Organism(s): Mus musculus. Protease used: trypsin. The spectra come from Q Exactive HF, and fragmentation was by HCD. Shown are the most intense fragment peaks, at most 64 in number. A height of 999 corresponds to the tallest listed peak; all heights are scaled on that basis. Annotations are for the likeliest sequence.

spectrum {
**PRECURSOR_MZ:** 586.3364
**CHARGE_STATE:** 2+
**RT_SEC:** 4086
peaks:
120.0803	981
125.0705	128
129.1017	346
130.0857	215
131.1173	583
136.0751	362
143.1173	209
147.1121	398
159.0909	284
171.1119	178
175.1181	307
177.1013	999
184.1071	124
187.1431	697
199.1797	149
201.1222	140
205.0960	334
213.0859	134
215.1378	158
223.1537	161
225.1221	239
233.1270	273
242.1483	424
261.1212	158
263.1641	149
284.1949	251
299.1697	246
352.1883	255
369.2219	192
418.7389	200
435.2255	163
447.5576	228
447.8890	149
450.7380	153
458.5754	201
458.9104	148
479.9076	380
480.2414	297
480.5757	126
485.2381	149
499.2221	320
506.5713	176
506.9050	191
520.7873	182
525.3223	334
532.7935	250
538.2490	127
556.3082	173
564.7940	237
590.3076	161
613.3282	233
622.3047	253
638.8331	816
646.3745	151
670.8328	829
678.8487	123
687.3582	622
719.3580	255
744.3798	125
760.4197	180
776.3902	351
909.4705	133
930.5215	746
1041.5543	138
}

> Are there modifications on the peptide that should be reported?
No modification to report.

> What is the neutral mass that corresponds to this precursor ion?
The calculation (m/z − 1.00728) × 2 returns 1170.658 Da.

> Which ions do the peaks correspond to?
y1 147.1121
y6 646.3745
y7 760.4197
y9 930.5215
b2 242.1483
b3 299.1697
b6 613.3282
y1-H2O 129.1017
y1-NH3 130.0857
y10-NH3 1041.5543
y10-H2O++ 520.7873
b2-NH3 225.1221

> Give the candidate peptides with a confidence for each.
LQGLNSADLLK
Assignment confidence: almost certain, 99%
Alternatives: none close

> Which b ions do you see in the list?
b2, b3 and b6.

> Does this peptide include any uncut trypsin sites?
It has none.

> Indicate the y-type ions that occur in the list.
y1, y6, y7 and y9.

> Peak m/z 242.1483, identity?
m/z 242.1483: b2, the first 2 residues (LQ), charge 1+.